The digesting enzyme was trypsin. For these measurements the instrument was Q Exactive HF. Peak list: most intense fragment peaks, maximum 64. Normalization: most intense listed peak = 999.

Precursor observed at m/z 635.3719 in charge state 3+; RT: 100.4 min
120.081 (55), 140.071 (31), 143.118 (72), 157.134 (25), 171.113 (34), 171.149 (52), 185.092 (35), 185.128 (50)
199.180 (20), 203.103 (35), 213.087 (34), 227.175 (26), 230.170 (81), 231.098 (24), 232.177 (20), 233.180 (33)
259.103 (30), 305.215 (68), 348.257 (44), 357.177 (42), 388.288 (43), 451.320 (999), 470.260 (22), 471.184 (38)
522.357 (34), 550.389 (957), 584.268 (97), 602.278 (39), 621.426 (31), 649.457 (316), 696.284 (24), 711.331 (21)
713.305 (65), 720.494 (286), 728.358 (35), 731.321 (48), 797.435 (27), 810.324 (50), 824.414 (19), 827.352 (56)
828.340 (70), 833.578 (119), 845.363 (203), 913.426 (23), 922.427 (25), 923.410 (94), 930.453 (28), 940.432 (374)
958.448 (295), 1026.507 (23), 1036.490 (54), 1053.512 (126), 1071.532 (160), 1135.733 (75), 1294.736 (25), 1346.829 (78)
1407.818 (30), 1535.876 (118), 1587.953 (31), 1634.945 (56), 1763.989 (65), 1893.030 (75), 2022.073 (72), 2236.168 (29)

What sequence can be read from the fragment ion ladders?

Taking the precursor at m/z 635.3719 with its charge of 3+, we get a neutral mass of 1903.094 Da.

The y ladder begins at 19.018 (water plus a proton) and is read from the C-terminus:
y1 451.320: +432.302 = K(+304.21)
y2 550.389: +99.069 = V
y3 649.457: +99.068 = V
y4 720.494: +71.037 = A
y5 833.578: +113.084 = L/I
Last y ion to whole peptide (MH+): 1070.52 = an unread stretch

The b series is read from the N-terminus and starts from a proton (1.007):
b2 231.098: +230.091 = a gap consistent with E + T, or M + V
b 602.278: +371.180 = an unread stretch
b 731.321: +129.043 = E
b 845.363: +114.042 = N
b 958.448: +113.085 = L/I
b 1071.532: +113.084 = L/I

Reading, N- to C-terminus: [230.091][371.180]ENLLLAVVK(+304.21) (unresolved stretches are given as masses). L is written for L/I.

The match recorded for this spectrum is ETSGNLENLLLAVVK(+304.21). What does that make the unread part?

ET weighs 230.090, for the gap of 230.091.
SGNL weighs 371.180, for the gap of 371.180.
Peptide mass: 1903.095 Da (calculated).

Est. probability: 99%
Ion assignments: y1 = 451.320, y2 = 550.389, b9-H2O = 940.432, y3 = 649.457, b9 = 958.448, y4 = 720.494, b8 = 845.363, b10 = 1071.532, b10-H2O = 1053.512, y5 = 833.578, b6-H2O = 584.268, int AV-CO = 143.118, b8-NH3 = 828.340, intact tag = 305.215, b7-H2O = 713.305, b8-H2O = 827.352, int LA = 185.128, b7 = 731.321, int NLE = 357.177, b6 = 602.278, b5-H2O = 471.184, a2 = 203.103, int AV = 171.113, b2-H2O = 213.087, int SGN = 259.103, a9 = 930.453, int LL = 227.175, int LA-CO = 157.134, b2 = 231.098, int LENL = 470.260, int LL-CO = 199.180